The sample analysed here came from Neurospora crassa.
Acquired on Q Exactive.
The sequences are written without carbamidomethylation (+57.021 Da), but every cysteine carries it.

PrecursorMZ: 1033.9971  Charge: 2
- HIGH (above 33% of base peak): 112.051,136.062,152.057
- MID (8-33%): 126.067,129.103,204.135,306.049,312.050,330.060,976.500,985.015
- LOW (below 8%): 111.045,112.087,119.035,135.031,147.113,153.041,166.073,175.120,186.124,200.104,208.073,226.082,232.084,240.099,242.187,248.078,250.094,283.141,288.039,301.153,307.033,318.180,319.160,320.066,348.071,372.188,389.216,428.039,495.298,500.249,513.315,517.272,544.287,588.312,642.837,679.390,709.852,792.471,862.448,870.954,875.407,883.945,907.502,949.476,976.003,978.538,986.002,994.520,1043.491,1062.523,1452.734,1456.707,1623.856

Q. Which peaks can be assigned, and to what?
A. {"y1": 147.113, "y2": 204.135, "y3": 318.180, "y4": 389.216, "y5": 517.272, "y6": 588.312, "y11": 1062.523, "b4": 513.315, "b16²⁺": 875.407, "y1-H2O": 129.103, "y2-H2O": 186.124, "y3-NH3": 301.153, "y4-NH3": 372.188, "y5-NH3": 500.249, "y15-H3PO4": 1456.707, "y17-H3PO4²⁺": 870.954, "b4-H2O": 495.298, "b6-H3PO4": 679.390, "b7-H3PO4": 792.471, "b8-H3PO4": 907.502, "b9-H3PO4": 978.538, "b14-H3PO4": 1452.734, "precursor-H3PO4²⁺": 985.015, "Imm-R-NH3": 112.087}

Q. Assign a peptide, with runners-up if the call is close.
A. VEKRPS[Phospho]IDATNSTAQANGK (99%)